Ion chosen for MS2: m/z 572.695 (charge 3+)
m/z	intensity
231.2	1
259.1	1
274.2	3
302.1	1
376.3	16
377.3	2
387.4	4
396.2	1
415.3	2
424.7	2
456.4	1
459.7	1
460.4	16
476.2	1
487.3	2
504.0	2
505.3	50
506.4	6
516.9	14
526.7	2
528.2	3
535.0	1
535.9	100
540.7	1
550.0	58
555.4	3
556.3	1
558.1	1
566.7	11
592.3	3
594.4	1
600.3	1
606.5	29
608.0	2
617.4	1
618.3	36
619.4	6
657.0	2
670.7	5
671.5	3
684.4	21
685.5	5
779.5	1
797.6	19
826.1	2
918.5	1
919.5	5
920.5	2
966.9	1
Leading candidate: [TMT6plex]-ILVELAT[Dehydrated]FLEK[TMT6plex]
Probability: 90%
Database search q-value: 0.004
Taxon: Homo sapiens
Order not shown by the fragments: I1-V3, T7-F8
Assigned peaks:
231.2	1	?
259.1	1	?
274.2	3	?
302.1	1	?
376.3	16	y1
377.3	2	y1 13C
387.4	4	?
396.2	1	?
415.3	2	?
424.7	2	y5++
456.4	1	?
459.7	1	?
460.4	16	y6++
476.2	1	?
487.3	2	y2-H2O
504.0	2	?
505.3	50	y2
506.4	6	y2 13C
516.9	14	y7++
526.7	2	?
528.2	3	?
535.0	1	?
535.9	100	?
540.7	1	?
550.0	58	b8++
555.4	3	b3
556.3	1	b3 13C
558.1	1	?
566.7	11	p-H2O+++
592.3	3	?
594.4	1	?
600.3	1	?
606.5	29	b9++
608.0	2	?
617.4	1	?
618.3	36	y3
619.4	6	y3 13C
657.0	2	?
670.7	5	?
671.5	3	?
684.4	21	b4
685.5	5	b4 13C
779.5	1	?
797.6	19	b5
826.1	2	?
918.5	1	?
919.5	5	y6
920.5	2	y6 13C
966.9	1	?

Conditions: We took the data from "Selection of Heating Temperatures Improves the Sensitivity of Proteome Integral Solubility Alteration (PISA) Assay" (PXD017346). Sample origin: Homo sapiens. Experimental condition: material: cell line lysate. Peptides were produced with trypsin as the protease. Peptides were fragmented with CID and the spectra were recorded on Orbitrap Fusion. Low-resolution MS/MS; allow 0.5 m/z on fragment masses.